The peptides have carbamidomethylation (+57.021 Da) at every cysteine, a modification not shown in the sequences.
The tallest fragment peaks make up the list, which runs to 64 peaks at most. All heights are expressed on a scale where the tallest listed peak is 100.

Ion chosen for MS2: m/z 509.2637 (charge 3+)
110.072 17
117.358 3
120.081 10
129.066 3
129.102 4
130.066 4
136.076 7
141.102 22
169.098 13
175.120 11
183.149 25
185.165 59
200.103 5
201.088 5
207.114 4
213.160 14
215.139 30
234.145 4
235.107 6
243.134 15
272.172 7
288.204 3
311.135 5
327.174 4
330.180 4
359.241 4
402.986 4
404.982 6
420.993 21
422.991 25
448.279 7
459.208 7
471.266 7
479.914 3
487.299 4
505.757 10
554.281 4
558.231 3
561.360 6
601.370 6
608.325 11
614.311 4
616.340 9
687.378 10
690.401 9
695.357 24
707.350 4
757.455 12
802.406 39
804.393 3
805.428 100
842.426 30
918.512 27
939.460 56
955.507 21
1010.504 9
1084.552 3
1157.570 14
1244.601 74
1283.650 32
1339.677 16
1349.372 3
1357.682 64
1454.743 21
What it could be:
#1 APLSFAHDAEQAIR, probability 99%
Mods: none; Formula: C67H104N20O21; Intensity explained: 43%; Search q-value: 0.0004; Observed mass: 1524.769 Da; Residues the ladder does not order: none
Fragment assignments: 110.072: imm H | 120.081: imm F | 141.102: a2 | 169.098: b2 | 175.120: y1 | 200.103: int. QA | 201.088: int. AE | 207.114: int. SF-CO | 235.107: int. SF | 288.204: y2 | 359.241: y3 | 487.299: y4 | 505.757: y9(2+) | 616.340: y5 | 687.378: y6 | 802.406: y7 | 939.460: y8 | 1010.504: y9 | 1157.570: y10 | 1244.601: y11 | 1339.677: y12-H2O | 1357.682: y12 | 1454.743: y13

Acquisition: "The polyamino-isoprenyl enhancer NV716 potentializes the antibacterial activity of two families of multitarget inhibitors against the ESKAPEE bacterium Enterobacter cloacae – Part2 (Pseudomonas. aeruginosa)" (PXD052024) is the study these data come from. Derived from Pseudomonas aeruginosa BWHPSA046. The digest was prepared with trypsin. The instrument was Q Exactive Plus. Where isotope peaks gave a fragment's charge, it was converted to its singly charged m/z.